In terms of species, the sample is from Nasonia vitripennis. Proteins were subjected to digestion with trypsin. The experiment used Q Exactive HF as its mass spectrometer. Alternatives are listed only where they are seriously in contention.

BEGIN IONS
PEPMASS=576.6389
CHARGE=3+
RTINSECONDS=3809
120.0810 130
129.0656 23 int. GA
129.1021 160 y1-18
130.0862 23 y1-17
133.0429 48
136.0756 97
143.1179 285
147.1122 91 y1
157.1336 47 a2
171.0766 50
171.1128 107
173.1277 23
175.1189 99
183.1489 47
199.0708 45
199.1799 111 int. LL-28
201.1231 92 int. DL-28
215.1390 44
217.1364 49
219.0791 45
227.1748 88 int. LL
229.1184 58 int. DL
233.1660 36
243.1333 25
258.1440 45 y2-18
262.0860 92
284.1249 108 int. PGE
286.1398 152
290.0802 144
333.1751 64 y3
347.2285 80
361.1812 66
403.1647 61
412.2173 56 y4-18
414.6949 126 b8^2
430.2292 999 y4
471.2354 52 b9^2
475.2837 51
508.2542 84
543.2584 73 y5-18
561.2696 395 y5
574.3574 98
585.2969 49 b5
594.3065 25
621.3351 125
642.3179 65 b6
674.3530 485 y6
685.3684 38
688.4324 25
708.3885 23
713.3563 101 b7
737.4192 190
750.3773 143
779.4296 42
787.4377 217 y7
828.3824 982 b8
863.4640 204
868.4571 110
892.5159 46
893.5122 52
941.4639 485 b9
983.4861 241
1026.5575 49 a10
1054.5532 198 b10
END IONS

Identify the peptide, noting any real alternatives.
ALRDEGADLLIMPGEK (firm)
Probable second peptide in the scan: GLDMYVQSLK (2+), giving b2 171.1128, b3 286.1398, y3 347.2285, y4 475.2837, y5 574.3574, y6 737.4192, y7 868.4571, y8 983.4861